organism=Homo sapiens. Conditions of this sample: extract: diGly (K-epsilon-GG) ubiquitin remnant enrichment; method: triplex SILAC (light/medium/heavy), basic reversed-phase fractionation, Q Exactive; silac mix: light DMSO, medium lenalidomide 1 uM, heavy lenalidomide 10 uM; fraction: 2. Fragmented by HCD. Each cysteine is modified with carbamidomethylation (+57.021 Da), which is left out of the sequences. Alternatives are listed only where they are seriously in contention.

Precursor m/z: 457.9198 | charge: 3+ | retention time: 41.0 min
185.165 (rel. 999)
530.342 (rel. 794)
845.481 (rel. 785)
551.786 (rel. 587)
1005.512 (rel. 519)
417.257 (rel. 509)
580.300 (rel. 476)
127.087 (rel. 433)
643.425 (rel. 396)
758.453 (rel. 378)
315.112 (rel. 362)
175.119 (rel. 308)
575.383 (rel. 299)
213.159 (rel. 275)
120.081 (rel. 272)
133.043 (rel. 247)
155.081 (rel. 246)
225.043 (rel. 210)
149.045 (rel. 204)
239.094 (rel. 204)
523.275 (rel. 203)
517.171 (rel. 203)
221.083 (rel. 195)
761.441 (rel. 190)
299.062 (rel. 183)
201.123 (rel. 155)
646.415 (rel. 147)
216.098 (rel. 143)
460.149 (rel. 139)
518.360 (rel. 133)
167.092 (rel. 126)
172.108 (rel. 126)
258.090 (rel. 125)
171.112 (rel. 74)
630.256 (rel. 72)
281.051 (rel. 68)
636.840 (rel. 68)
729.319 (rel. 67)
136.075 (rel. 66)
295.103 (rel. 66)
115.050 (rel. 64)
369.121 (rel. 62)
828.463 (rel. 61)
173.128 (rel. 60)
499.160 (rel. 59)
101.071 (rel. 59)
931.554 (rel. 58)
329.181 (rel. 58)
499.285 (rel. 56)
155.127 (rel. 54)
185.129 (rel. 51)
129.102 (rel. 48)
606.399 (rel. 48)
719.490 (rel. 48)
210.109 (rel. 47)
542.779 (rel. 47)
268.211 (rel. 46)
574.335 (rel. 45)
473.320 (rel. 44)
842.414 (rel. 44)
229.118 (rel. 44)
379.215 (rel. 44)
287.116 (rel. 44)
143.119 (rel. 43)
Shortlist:
  VLGPCSDILKRN - 99%
PTMs: only the fixed ones; Calculated mass: 1370.7340 Da; Mass error: +2.6 ppm; Share of listed intensity explained: 65%; Bonds covered: 9 of 11; Order not shown by the fragments: K10-N12
Peak annotations:
m/z 417.257: y3
m/z 530.342: y4
m/z 643.425: y5
m/z 758.453: y6
m/z 845.481: y7
m/z 1005.512: y8
m/z 551.786: y9^2+
m/z 580.300: y10^2+
m/z 636.840: y11^2+
m/z 213.159: b2
m/z 729.319: b7
m/z 842.414: b8
m/z 115.050: y1-H2O
m/z 828.463: y7-NH3
m/z 542.779: y9-H2O^2+
m/z 185.165: a2
m/z 127.087: int. GP-CO
m/z 143.119: int. LG-CO
m/z 155.081: int. GP
m/z 171.112: int. LG
m/z 201.123: int. DI-CO
m/z 229.118: int. DI
m/z 258.090: int. PC
m/z 315.112: int. GPC
m/z 460.149: int. PCSD
m/z 133.043: imm(C(cam))